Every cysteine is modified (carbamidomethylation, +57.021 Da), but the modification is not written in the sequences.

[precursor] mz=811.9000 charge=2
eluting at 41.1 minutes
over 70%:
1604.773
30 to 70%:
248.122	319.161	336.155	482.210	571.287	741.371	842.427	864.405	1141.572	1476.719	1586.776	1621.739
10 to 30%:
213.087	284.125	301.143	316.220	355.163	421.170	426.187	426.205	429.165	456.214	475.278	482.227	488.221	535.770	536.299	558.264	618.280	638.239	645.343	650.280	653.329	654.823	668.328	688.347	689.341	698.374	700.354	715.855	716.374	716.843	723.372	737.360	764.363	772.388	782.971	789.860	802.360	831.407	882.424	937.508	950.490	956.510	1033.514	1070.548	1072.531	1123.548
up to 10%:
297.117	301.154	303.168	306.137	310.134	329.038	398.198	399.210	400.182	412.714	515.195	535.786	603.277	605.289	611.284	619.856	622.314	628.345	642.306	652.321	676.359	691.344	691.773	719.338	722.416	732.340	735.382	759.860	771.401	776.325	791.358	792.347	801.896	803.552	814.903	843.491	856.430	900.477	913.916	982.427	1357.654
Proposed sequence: APDAATTLTLDAYATQ
ID confidence: near certain, 99%
Elemental formula: C70H111N17O27
Share of listed intensity explained: 32%
Source protein: S-layer protein (rsaA, P35828)
Residues: 20-35
Taxon: Caulobacter vibrioides
Measured neutral mass: 1621.785 Da
Specificity: one end was not made by the enzyme
Stretches of unproven order: A1-D3, T6-L8, L10-D11
Assigned peaks:
m/z 248.122: y2
m/z 284.125: b3
m/z 301.154: y3-H2O
m/z 319.161: y3
m/z 336.155: internal YAT
m/z 355.163: b4
m/z 421.170: internal DAYA
m/z 426.205: b5
m/z 482.227: y4
m/z 650.280: y6-H2O
m/z 723.372: b8-H2O
m/z 741.371: b8
m/z 842.427: b9
m/z 864.405: y8-H2O
m/z 882.424: y8
m/z 937.508: b10-H2O
m/z 1070.548: b11
m/z 1123.548: b12-H2O
m/z 1141.572: b12
m/z 1357.654: b14-H2O
m/z 1476.719: b15

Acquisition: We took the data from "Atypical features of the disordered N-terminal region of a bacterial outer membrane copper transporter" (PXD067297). The material is from Caulobacter vibrioides NA1000. Recorded for this sample: strain: NA1000; medium: PYE. Digestion protease: trypsin. These spectra were measured on timsTOF Pro.